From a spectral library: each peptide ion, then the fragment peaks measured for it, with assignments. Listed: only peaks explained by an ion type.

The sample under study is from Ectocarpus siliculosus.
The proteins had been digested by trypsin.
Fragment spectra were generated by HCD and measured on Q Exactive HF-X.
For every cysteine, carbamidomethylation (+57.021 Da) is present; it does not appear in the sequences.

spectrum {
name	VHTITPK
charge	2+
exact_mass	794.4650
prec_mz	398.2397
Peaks
[70.066,46] "immonium P"
[72.082,68] "immonium V"
[74.061,7] "immonium T"
[84.082,41] "immonium K-NH3"
[86.097,11] "immonium L/I"
[101.108,7] "immonium K"
[110.072,54] "immonium H"
[129.103,53] "y1-H2O"
[130.087,11] "y1-NH3"
[147.113,35] "y1"
[209.140,26] "a2"
[215.139,9] "int TI"
[226.155,23] "y2-H2O"
[237.135,88] "b2"
[239.115,9] "int HT"
[244.166,100] "y2"
[338.184,11] "b3"
[339.701,72] "y6-H2O^2"
[345.215,22] "y3"
[348.706,96] "y6^2"
[389.237,30] "precursor-H2O^2"
[453.248,9] "int HTIT"
[534.308,13] "b5-H2O"
[541.334,7] "y5-H2O"
[559.347,42] "y5"
}
Posterior probability: 99%

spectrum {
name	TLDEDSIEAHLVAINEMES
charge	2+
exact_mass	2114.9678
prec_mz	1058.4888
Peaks
[187.144,77] "a2"
[201.123,11] "int SI"
[215.139,32] "b2"
[216.098,21] "int NE-CO"
[217.082,52] "y2-H2O"
[226.082,18] "int NE-H2O"
[228.135,14] "int IN"
[233.095,23] "int EM-CO"
[235.092,18] "y2"
[244.093,90] "int NE"
[245.075,10] "int DE"
[261.091,54] "int EM"
[299.170,17] "int AIN"
[330.165,25] "b3"
[348.121,12] "y3-H2O"
[357.177,18] "int INE"
[366.133,35] "y3"
[375.133,47] "int NEM"
[390.135,11] "int EME"
[421.258,14] "int AHLV"
[428.213,22] "int AINE"
[504.173,33] "int NEME"
[574.228,13] "b5"
[609.214,15] "y5"
[643.256,13] "b6-H2O"
[875.920,24] "b16^2"
[1111.490,43] "b10"
[1224.570,68] "b11"
[1323.647,100] "b12"
[1394.680,79] "b13"
[1507.765,60] "b14"
[1750.848,28] "b16"
}
Posterior probability: 99%

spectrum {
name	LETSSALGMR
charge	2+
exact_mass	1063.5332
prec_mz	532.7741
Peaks
[74.061,7] "immonium T"
[84.045,5] "immonium E-H2O"
[86.097,100] "immonium L/I"
[102.055,19] "immonium E"
[104.053,5] "immonium M"
[175.119,29] "y1"
[215.139,80] "a2"
[243.134,53] "b2"
[344.182,4] "b3"
[363.181,14] "y3"
[476.267,12] "y4"
[523.772,7] "precursor-H2O^2"
[547.302,10] "y5"
[634.335,19] "y6"
[721.366,23] "y7"
[822.414,71] "y8"
[933.440,5] "y9-H2O"
[951.458,10] "y9"
}
Posterior probability: 99%

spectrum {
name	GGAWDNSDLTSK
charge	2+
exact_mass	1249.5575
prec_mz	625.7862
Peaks
[115.050,5] "b2"
[129.102,29] "y1-H2O"
[130.086,10] "y1-NH3"
[147.113,21] "y1"
[159.092,100] "immonium W"
[186.087,13] "b3"
[216.135,3] "y2-H2O"
[230.129,8] "int AW-CO"
[234.145,17] "y2"
[258.123,10] "int AW"
[302.114,8] "int WD"
[335.193,18] "y3"
[344.171,13] "a4"
[372.164,7] "b4"
[448.277,9] "y4"
[487.193,4] "b5"
[524.733,17] "y9-NH3^2"
[533.246,5] "y9^2"
[563.305,7] "y5"
[650.335,14] "y6"
[747.355,3] "y7-NH3"
[764.378,25] "y7"
[861.395,5] "y8-H2O"
[879.405,59] "y8"
[1065.481,14] "y9"
}
Posterior probability: 99%